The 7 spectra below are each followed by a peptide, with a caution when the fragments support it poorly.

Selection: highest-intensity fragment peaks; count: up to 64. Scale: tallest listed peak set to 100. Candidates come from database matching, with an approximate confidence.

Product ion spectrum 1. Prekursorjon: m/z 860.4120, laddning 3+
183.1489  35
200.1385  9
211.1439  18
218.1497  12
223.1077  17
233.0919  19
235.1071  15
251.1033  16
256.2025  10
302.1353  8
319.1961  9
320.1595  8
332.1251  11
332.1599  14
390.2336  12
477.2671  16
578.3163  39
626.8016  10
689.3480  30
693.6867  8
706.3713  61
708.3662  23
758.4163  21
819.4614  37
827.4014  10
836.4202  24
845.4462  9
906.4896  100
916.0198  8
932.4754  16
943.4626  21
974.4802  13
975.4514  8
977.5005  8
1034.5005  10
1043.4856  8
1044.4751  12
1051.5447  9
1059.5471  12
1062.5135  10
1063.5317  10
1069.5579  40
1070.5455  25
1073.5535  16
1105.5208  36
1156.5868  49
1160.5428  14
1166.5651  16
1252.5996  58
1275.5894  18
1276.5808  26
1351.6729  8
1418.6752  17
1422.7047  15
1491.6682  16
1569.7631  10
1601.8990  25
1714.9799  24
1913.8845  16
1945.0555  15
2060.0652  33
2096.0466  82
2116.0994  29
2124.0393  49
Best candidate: IGPTTENNFSVDFSYSIQTSATAK as its M+1 isotope - likely
Annotated peaks: 200.1385 -> y2-18 | 218.1497 -> y2 | 302.1353 -> int. SVD | 319.1961 -> y3 | 390.2336 -> y4 | 477.2671 -> y5 | 578.3163 -> y6 | 689.3480 -> y7-17 | 706.3713 -> y7 | 819.4614 -> y8 | 827.4014 -> b8 | 906.4896 -> y9 | 1043.4856 -> b10-18 | 1044.4751 -> b10-17 | 1051.5447 -> y10-18 | 1069.5579 -> y10 | 1105.5208 -> y20^2 | 1156.5868 -> y11 | 1160.5428 -> b11 | 1275.5894 -> b12 | 1418.6752 -> y13 | 1491.6682 -> b14-18

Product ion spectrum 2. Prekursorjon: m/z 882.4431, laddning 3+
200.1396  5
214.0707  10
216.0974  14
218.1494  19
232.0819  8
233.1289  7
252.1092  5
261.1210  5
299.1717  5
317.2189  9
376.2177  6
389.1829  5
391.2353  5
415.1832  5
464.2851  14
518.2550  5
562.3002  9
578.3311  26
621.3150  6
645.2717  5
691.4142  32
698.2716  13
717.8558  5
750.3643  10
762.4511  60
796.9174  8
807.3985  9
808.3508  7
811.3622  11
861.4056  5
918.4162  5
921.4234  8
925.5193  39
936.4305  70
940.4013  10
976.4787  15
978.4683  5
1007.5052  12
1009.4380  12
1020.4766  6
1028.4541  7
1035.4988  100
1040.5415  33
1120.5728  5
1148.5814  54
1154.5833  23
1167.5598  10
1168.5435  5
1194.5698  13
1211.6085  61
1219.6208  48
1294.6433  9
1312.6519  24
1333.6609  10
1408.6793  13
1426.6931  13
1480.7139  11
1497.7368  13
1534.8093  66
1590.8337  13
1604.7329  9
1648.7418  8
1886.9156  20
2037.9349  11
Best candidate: KVYTEEE[Carbamidomethyl]VLANTGNDYALNFVAK - toss-up; KVYTEE[Carbamidomethyl]EVLANTGNDYALNFVAK - long shot
The site of the modification is ambiguous.
Annotated peaks for the leading candidate: 200.1396 -> y2-18 | 216.0974 -> int. NT | 218.1494 -> y2 | 299.1717 -> int. LAN | 317.2189 -> y3 | 391.2353 -> b3 | 415.1832 -> int. EE[Carbamidomethyl]V | 464.2851 -> y4 | 518.2550 -> b8^2 | 578.3311 -> y5 | 691.4142 -> y6 | 717.8558 -> b12^2 | 750.3643 -> b6 | 762.4511 -> y7 | 918.4162 -> b7-18 | 925.5193 -> y8 | 936.4305 -> b7 | 1007.5052 -> a8 | 1035.4988 -> b8 | 1040.5415 -> y9 | 1148.5814 -> b9 | 1154.5833 -> y10 | 1194.5698 -> y11-17 | 1211.6085 -> y11 | 1219.6208 -> b10 | 1294.6433 -> y12-18 | 1312.6519 -> y12 | 1333.6609 -> b11 | 1408.6793 -> y13-18 | 1426.6931 -> y13 | 1480.7139 -> y14-17 | 1497.7368 -> y14

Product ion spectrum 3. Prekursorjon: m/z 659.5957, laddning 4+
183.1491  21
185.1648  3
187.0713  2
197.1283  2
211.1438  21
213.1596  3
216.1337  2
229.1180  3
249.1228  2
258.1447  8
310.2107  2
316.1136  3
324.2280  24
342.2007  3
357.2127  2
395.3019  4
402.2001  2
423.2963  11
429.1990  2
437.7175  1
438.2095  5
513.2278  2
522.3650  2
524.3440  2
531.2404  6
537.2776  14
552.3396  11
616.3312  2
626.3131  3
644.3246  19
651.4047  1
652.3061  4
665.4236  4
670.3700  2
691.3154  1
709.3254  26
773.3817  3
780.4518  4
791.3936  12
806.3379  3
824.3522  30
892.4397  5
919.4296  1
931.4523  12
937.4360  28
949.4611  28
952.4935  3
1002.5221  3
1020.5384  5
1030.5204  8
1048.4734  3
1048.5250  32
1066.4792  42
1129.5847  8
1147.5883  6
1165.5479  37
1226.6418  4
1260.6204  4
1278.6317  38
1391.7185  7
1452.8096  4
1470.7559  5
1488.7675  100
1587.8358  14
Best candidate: SKGEELFTGVVPILVELDGDVN[Ammonia-loss]GHK - likely
Annotated peaks: 183.1491 -> int. PI-28 | 185.1648 -> int. LV-28 | 187.0713 -> int. GE | 197.1283 -> int. VP | 211.1438 -> int. PI | 213.1596 -> int. LV | 216.1337 -> b2 | 229.1180 -> int. VE | 249.1228 -> int. FT | 258.1447 -> int. TGV | 310.2107 -> int. VPI | 316.1136 -> int. GEE | 324.2280 -> int. PIL | 342.2007 -> int. LVE | 357.2127 -> int. TGVV | 402.2001 -> b4 | 423.2963 -> int. VPIL | 429.1990 -> int. GEEL | 437.7175 -> b8-18^2 | 438.2095 -> y4 | 513.2278 -> b5-18 | 531.2404 -> b5 | 537.2776 -> y5 | 552.3396 -> int. PILVE | 616.3312 -> a6 | 626.3131 -> b6-18 | 644.3246 -> b6 | 652.3061 -> y6 | 665.4236 -> int. PILVEL | 670.3700 -> b13-18^2 | 691.3154 -> y7-18 | 709.3254 -> y7 | 773.3817 -> b7-18 | 791.3936 -> b7 | 806.3379 -> y8-18 | 824.3522 -> y8 | 892.4397 -> b8 | 919.4296 -> y9-18 | 931.4523 -> b9-18 | 937.4360 -> y9 | 949.4611 -> b9 | 1020.5384 -> a10 | 1030.5204 -> b10-18 | 1048.4734 -> y10-18 | 1048.5250 -> b10 | 1066.4792 -> y10 | 1129.5847 -> b11-18 | 1147.5883 -> b11 | 1165.5479 -> y11 | 1226.6418 -> b12-18 | 1260.6204 -> y12-18 | 1278.6317 -> y12 | 1391.7185 -> y13 | 1452.8096 -> b14-18 | 1470.7559 -> y14-18 | 1488.7675 -> y14 | 1587.8358 -> y15

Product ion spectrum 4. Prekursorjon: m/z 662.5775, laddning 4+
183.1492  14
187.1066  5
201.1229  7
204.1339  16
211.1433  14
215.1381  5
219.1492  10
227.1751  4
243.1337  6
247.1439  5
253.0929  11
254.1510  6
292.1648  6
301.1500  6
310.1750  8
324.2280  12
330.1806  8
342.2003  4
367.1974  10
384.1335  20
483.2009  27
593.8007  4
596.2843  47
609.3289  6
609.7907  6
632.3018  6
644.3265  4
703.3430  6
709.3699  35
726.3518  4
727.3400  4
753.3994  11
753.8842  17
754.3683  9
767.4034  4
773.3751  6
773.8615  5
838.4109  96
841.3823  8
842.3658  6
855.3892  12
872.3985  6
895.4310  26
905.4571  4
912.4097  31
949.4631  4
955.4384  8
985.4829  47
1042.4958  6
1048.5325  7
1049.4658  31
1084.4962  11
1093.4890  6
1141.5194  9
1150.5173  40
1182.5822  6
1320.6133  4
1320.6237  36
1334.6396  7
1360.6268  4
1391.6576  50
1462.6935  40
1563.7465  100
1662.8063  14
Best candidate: no confident match

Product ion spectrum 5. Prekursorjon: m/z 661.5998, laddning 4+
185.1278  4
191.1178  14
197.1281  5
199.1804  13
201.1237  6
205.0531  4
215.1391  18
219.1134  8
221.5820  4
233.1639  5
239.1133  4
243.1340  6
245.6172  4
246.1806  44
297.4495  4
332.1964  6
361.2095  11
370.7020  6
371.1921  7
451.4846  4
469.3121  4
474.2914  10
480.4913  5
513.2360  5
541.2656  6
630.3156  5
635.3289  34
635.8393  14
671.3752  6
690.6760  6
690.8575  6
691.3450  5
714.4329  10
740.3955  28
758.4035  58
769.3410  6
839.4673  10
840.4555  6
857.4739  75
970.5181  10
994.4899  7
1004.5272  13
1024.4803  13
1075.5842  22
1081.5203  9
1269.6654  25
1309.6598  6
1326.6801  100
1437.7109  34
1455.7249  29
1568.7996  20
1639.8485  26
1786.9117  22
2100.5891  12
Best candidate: KVQLSDSVFAIE[Carbamidomethyl]PNNHAVYLDVK - long shot; KVQLSDSVFAIEPNNH[Carbamidomethyl]AVYLDVK - long shot
The site of the modification is ambiguous.
Annotated peaks for the leading candidate: 185.1278 -> int. AI | 191.1178 -> int. FA-28 | 201.1237 -> int. LS | 219.1134 -> int. FA | 246.1806 -> y2 | 332.1964 -> int. FAI | 361.2095 -> y3 | 370.7020 -> b7-18^2 | 371.1921 -> b7-17^2 | 469.3121 -> b4 | 474.2914 -> y4 | 635.3289 -> y11^2 | 671.3752 -> b6 | 740.3955 -> b7-18 | 758.4035 -> b7 | 839.4673 -> b8-18 | 840.4555 -> b8-17 | 857.4739 -> b8 | 1004.5272 -> b9 | 1075.5842 -> b10 | 1269.6654 -> y11 | 1437.7109 -> y12-18 | 1455.7249 -> y12 | 1568.7996 -> y13 | 1639.8485 -> y14 | 1786.9117 -> y15

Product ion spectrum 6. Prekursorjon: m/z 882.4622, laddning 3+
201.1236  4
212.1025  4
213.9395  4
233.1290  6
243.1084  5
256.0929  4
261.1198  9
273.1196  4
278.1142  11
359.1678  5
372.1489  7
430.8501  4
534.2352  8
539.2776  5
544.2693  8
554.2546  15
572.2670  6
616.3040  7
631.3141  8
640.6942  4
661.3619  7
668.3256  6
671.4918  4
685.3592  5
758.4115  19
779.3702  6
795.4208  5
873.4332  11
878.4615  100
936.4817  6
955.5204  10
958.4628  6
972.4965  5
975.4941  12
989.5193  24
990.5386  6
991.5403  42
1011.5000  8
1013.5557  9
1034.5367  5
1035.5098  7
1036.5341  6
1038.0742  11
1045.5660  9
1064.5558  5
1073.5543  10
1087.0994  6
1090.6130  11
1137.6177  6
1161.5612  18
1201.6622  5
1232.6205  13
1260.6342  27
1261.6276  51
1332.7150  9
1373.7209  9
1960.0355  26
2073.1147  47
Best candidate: AN[Deamidated]GQTVLAEGEKIN[Deamidated]QVLPLEGFSTK - long shot; AN[Deamidated]GQTVLAEGEKINQVLPLEGFSTK as its M+1 isotope - long shot; ANGQ[Deamidated]TVLAEGEKIN[Deamidated]QVLPLEGFSTK - long shot; AN[Deamidated]GQTVLAEGEKINQ[Deamidated]VLPLEGFSTK - long shot
Annotated peaks for the leading candidate: 201.1236 -> int. TV | 372.1489 -> b4 | 539.2776 -> y5 | 544.2693 -> a6 | 554.2546 -> b6-18 | 572.2670 -> b6 | 668.3256 -> y6 | 685.3592 -> b7 | 878.4615 -> y8 | 936.4817 -> y17-18^2 | 972.4965 -> y18-17^2 | 989.5193 -> b19^2 | 991.5403 -> y9 | 1073.5543 -> b21-18^2 | 1087.0994 -> y20^2 | 1090.6130 -> y10 | 1137.6177 -> y21^2 | 1201.6622 -> y22^2 | 1960.0355 -> b19-18

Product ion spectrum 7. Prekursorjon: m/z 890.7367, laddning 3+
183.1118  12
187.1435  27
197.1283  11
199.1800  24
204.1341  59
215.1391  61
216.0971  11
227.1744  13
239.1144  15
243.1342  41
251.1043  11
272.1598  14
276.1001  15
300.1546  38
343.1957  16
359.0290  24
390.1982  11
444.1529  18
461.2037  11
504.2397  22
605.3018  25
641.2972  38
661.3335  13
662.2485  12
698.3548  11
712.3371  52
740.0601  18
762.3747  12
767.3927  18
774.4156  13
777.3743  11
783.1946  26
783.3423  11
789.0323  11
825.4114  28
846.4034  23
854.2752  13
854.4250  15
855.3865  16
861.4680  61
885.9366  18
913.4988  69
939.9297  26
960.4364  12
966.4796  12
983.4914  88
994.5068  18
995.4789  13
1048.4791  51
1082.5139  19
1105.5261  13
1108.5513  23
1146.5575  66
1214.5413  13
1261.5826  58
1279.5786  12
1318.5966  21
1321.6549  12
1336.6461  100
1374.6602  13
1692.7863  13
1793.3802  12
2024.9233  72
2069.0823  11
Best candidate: IEGAGM[Oxidation]AFE[Carbamidomethyl]SETIDYGTIAHNADGK - likely; IEGAGM[Oxidation]AFESE[Carbamidomethyl]TIDYGTIAHNADGK - long shot
The site of the modification is ambiguous.
Annotated peaks for the leading candidate: 204.1341 -> y2 | 215.1391 -> a2 | 243.1342 -> b2 | 272.1598 -> a3 | 276.1001 -> int. AGM[Oxidation] | 300.1546 -> b3 | 343.1957 -> int. GTIA | 390.1982 -> y4 | 504.2397 -> y5 | 641.2972 -> y6 | 712.3371 -> y7 | 825.4114 -> y8 | 846.4034 -> y16^2 | 983.4914 -> y10 | 1048.4791 -> y19^2 | 1146.5575 -> y11 | 1214.5413 -> y23^2 | 1261.5826 -> y12 | 1374.6602 -> y13 | 2024.9233 -> y18

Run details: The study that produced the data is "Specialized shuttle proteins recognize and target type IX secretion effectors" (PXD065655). The sample derives from Flavobacterium johnsoniae. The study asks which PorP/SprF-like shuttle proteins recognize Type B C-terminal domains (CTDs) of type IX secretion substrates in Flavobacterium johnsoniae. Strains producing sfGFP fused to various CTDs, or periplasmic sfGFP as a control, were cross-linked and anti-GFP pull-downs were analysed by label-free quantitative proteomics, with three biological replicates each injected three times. For digestion, trypsin was used. These spectra were measured on Q Exactive Plus. The software merged each recognised isotope cluster into one peak at charge 1.